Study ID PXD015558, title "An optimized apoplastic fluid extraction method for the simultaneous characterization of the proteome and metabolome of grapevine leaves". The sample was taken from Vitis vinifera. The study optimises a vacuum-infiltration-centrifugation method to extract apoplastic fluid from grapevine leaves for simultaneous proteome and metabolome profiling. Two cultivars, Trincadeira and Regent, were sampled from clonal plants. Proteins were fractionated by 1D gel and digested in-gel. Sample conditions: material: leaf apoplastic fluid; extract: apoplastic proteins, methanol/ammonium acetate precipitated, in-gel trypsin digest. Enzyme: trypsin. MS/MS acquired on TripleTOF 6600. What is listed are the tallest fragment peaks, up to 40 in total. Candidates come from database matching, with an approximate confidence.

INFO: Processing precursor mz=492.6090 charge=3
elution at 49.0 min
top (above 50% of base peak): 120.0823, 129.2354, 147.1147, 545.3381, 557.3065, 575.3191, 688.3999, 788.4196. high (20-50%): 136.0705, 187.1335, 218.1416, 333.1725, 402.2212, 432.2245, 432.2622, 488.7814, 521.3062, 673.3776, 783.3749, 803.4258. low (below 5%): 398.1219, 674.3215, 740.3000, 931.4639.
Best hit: (+26.02)-KYGLSIDQLVDAK (fairly confident)
Monoisotopic mass: 1474.8031 Da; Precursor error: +1.4 ppm; Share of listed intensity explained: 61%; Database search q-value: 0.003; Precursor neutral mass: 1474.805 Da
Assignments: 575.3191 -> b5 | 147.1147 -> y1 | 545.3381 -> y5 | 557.3065 -> b5-H2O | 688.3999 -> b6 | 788.4196 -> y7 | 218.1416 -> y2 | 333.1725 -> y3 | 402.2212 -> b7++ | 432.2622 -> y4 | 673.3776 -> y6 | 803.4258 -> b7 | 931.4639 -> b8